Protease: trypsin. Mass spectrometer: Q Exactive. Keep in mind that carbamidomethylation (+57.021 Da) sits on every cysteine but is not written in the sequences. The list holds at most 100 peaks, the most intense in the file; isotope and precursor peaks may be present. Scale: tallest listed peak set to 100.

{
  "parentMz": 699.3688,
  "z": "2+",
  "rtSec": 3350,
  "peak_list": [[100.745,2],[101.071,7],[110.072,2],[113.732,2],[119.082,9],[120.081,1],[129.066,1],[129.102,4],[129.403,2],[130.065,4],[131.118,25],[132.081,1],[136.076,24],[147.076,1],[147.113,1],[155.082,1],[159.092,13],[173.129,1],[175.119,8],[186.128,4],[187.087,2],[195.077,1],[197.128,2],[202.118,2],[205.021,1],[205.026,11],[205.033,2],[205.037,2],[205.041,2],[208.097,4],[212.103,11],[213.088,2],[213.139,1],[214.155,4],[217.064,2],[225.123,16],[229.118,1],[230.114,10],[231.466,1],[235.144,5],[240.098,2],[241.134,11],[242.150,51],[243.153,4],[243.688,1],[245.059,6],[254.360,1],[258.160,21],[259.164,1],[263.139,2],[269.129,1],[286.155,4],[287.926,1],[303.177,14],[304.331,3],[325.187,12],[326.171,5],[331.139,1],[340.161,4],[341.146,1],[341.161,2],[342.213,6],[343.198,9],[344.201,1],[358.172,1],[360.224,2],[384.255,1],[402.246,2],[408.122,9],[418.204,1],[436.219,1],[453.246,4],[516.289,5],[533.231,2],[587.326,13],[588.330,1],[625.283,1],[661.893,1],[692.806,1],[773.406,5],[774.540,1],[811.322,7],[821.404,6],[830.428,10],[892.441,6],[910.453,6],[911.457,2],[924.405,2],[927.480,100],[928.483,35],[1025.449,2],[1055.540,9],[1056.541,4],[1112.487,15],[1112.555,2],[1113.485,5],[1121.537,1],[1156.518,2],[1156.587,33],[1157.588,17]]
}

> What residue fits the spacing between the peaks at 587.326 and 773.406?
The interval measures 186.080 and matches tryptophan (W), residue mass 186.079.

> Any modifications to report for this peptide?
No modification to report.

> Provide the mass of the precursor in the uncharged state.
By the relation M = (m/z − 1.00728) × 2, M is 1396.723 Da.

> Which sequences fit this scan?
IQTQPGWANNLR [0.99]

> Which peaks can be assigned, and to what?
[(175.12, "y1"), (402.25, "y3"), (516.29, "y4"), (587.33, "y5"), (773.41, "y6"), (830.43, "y7"), (927.48, "y8"), (1055.54, "y9"), (1156.59, "y10"), (242.15, "b2"), (343.20, "b3"), (910.45, "y8-NH3"), (225.12, "b2-NH3"), (325.19, "b3-H2O"), (326.17, "b3-NH3"), (453.25, "b4-H2O"), (214.16, "a2"), (155.08, "internal-PG"), (202.12, "internal-QT-CO"), (212.10, "internal-QT-H2O"), (230.11, "internal-QT"), (340.16, "internal-QTQ-H2O"), (341.16, "internal-PGW"), (358.17, "internal-QTQ"), (101.07, "immonium Q"), (159.09, "immonium W"), (243.15, "b2 M+1"), (344.20, "b3 M+1"), (588.33, "y5 M+1"), (911.46, "y8-NH3 M+1"), (928.48, "y8 M+1"), (1056.54, "y9 M+1"), (1157.59, "y10 M+1")]